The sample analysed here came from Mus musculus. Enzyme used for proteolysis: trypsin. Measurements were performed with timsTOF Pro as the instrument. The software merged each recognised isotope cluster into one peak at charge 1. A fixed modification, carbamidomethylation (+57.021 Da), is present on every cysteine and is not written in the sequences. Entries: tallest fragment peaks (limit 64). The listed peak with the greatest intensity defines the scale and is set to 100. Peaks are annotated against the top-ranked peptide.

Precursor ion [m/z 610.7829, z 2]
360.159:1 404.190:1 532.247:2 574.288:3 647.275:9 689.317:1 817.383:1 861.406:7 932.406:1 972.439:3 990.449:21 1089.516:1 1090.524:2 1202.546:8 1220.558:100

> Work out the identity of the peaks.
b3 = 360.159, y4 = 404.190, y5 = 532.247, b4 = 574.288, y6 = 647.275, b5 = 689.317, b6 = 817.383, y7 = 861.406, b7 = 932.406, y8-H2O = 972.439, y8 = 990.449, y9 = 1089.516, precursor = 1220.558

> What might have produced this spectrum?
{"MVEK[hydroxyisobutyryl]DQDGGR": "90%"}

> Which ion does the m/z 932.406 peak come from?
m/z 932.406 represents b7, namely the first 7 residues (MVEKDQD), charge 1+.

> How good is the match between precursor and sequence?
By calculation the m/z is 610.7824, which means an error of +0.8 ppm.

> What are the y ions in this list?
y4, y5, y6, y7, y8 and y9.

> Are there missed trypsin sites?
There are none.